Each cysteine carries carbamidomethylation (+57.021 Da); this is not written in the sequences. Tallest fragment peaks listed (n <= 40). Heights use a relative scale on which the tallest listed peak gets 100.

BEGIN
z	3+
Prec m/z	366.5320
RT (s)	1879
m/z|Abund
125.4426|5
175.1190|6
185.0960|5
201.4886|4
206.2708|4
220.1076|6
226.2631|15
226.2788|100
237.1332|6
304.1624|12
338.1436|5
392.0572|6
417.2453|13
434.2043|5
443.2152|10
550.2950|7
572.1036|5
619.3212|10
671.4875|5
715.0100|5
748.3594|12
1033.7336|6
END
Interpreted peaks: 175.1190 is y1; 304.1624 is y2; 417.2453 is y3; 619.3212 is y5; 748.3594 is y6; 443.2152 is y7++; 550.2950 is b5; 434.2043 is y7-H2O++; 338.1436 is int HEA
Proposed peptide: IVHEAMIER - 0.99
Elemental formula: C47H80N14O14S | Matched intensity: 32% | Protein match: Methionine aminopeptidase (CHLRE_06g279750v5, A8J1Z0) | Neutral mass: 1096.574 Da | Order taken from the database: I1-V2

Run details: The study covers Synechocystis sp. PCC 6803 and Chlamydomonas reinhardtii. The protease used was trypsin. Fragmentation used: HCD.